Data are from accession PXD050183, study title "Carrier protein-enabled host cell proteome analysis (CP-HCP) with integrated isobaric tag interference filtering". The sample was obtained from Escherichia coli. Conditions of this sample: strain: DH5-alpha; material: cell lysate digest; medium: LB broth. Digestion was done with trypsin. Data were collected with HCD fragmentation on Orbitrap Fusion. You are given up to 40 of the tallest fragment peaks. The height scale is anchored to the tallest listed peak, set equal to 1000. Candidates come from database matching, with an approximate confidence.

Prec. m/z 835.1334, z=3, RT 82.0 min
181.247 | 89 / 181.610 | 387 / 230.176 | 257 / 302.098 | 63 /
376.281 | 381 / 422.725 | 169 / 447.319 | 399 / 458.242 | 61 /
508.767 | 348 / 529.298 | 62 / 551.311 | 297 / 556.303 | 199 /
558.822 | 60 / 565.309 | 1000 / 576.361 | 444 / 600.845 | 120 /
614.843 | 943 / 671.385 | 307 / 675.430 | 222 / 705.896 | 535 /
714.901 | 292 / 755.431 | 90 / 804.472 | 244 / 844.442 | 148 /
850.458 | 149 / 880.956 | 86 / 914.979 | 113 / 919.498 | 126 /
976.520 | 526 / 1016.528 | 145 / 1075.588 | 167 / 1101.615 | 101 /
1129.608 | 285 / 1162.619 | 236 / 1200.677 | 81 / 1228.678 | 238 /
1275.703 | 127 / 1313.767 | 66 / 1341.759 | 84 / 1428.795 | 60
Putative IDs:
#1 (tmt)-DRVEDATLVLSVGDEVEAK(tmt), confident, 99%
Modified residues: a TMT 6/10/11-plex tag on the N-terminus and a TMT 6/10/11-plex tag on K19
Elemental formula: C102[13C]8H185N25[15N]2O38
Calculated mass: 2502.3583 Da
Backbone bonds with an ion: 14 of 18
From protein: Small ribosomal subunit protein bS1 (rpsA, P0AG69)
Taxon: Escherichia coli
What each peak is:
ion	m/z
int(GDE)	302.10
y1	376.28
b5++	422.73
y2	447.32
b6++	458.24
b7++	508.77
b8-H2O++	556.30
b8++	565.31
y3	576.36
b9++	614.84
b10++	671.39
y4	675.43
b11-H2O++	705.90
b11++	714.90
b12-H2O++	755.43
y5	804.47
b5	844.44
b14++	850.46
b15++	914.98
y6	919.50
y7	976.52
b7	1016.53
y8	1075.59
a8	1101.62
b8	1129.61
y9	1162.62
a9	1200.68
b9	1228.68
y10	1275.70
a10	1313.77
b10	1341.76
b11	1428.80